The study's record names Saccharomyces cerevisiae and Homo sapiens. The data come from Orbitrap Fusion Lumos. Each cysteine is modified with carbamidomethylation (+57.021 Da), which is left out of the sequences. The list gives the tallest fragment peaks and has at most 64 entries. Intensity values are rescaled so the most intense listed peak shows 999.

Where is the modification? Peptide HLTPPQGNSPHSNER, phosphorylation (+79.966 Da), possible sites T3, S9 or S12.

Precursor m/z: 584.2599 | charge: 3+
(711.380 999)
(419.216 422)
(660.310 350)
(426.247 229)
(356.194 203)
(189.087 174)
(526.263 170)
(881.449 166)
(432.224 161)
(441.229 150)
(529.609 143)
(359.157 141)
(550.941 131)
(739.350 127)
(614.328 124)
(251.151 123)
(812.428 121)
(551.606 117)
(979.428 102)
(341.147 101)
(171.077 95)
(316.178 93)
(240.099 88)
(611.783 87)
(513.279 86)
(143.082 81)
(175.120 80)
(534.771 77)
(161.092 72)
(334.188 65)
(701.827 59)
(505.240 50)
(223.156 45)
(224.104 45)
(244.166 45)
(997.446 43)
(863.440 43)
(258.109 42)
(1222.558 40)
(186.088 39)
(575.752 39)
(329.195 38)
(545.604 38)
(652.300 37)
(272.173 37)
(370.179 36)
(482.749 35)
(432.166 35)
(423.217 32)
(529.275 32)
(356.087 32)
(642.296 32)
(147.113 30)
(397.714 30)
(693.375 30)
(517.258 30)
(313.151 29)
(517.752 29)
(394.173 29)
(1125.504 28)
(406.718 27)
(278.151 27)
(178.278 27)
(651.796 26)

T3 fits y11++ at 611.783, y12++ at 660.310 and y9 at 997.446; the alternative, S9, fails to. The observation of y11++ at 611.783, y12++ at 660.310 and y6 at 739.350 is consistent with T3 and inconsistent with S12. The peptide is HLT(ph)PPQGNSPHSNER; the site is T3.

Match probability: 99%
Labelled peaks: 175.120 y1 | 223.156 a2 | 251.151 b2 | 334.188 b3-H3PO4 | 370.179 y6++ | 432.166 b3 | 505.240 y4 | 551.606 precursor-H3PO4+++ | 611.783 y11++ | 642.296 y5 | 651.796 y12-NH3++ | 652.300 y12-NH3++ iso1 | 660.310 y12++ | 701.827 y13-H3PO4++ | 739.350 y6 | 979.428 y9-H2O | 997.446 y9 | 1125.504 y10 | 1222.558 y11